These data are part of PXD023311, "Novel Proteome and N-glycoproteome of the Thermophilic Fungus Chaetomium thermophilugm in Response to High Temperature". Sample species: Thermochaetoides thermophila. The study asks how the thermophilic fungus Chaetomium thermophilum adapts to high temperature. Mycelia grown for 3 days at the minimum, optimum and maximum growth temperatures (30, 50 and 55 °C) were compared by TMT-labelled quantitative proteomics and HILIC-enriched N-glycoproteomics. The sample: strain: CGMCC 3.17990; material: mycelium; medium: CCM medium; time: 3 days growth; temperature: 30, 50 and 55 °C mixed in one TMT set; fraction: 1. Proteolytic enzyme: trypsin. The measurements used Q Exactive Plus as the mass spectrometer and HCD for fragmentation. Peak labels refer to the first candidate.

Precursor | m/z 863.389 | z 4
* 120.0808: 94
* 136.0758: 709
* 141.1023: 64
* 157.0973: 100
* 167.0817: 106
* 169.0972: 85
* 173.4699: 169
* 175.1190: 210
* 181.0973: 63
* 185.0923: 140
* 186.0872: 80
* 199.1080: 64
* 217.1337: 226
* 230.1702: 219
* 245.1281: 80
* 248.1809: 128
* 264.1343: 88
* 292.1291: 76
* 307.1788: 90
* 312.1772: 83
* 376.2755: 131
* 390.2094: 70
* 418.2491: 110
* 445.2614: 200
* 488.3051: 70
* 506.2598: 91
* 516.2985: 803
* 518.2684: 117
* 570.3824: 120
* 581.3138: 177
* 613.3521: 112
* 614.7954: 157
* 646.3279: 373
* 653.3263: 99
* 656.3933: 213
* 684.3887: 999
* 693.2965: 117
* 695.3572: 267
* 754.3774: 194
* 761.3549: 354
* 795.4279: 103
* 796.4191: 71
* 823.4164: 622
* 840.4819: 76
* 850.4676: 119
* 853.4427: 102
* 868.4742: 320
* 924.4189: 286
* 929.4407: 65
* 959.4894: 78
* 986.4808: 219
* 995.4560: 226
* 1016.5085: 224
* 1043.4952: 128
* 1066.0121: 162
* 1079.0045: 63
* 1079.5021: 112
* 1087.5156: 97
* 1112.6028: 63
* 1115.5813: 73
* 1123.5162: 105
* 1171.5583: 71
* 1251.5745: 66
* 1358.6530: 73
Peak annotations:
y1 175.1190
y3 390.2094
y4 518.2684
y5 646.3279
y6 761.3549
y7 924.4189
y8 995.4560
y9 1123.5162
y10 1251.5745
b2 418.2491
b3 581.3138
b4 695.3572
b5 823.4164
b6 986.4808
b7 1043.4952
b8 1171.5583
immonium Y 136.0758
tag ion 230.1702
Ranking:
* (tmt)-TSYNQYGQGEAASYYQSAQQAYN(deam)QQSQR picked at isotope +1 (prob. 60%)
* (tmt)-TSYNQYGQGEAASYYQ(deam)SAQQAYN(deam)QQSQR (prob. 20%)